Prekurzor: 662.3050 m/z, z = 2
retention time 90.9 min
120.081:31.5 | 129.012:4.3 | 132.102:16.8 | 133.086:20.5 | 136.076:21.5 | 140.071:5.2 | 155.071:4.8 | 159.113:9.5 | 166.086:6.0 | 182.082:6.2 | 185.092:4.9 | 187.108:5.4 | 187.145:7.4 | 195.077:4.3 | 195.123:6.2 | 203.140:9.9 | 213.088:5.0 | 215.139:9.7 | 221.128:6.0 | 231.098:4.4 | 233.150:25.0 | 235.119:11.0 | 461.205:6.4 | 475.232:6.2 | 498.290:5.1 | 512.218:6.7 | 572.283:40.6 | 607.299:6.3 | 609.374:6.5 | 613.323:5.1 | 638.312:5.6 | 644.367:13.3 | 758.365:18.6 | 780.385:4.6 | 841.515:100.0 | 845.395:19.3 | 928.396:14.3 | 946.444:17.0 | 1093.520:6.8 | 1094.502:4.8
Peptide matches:
1. ETFTSWPHVGY (prob. 99%)
Modifications: none | Elemental formula: C63H82N14O18 | Calculated monoisotopic mass: 1322.5932 Da | Error: +1.7 ppm | Bond coverage: 7 of 10 | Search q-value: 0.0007 | Measured neutral mass: 1322.595 Da | Order not shown by the fragments: E1-T2, H8-G10
What each peak is: y1 at 182.082, y4 at 475.232, y5 at 572.283, y6 at 758.365, y7 at 845.395, y8 at 946.444, y9 at 1093.520, b2 at 231.098, b2-18 at 213.088, b4-18 at 461.205, imm(F) at 120.081, imm(Y) at 136.076

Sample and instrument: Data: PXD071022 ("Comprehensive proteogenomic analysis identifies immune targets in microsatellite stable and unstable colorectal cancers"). The sample was sourced from Homo sapiens. Recorded for this sample: material: primary tumor tissue (colon); clinical group: colorectal adenocarcinoma; extract: HLA class I peptides (W6/32 immunoprecipitation). Enzyme: none (no digestion step). These spectra were measured on Orbitrap Ascend.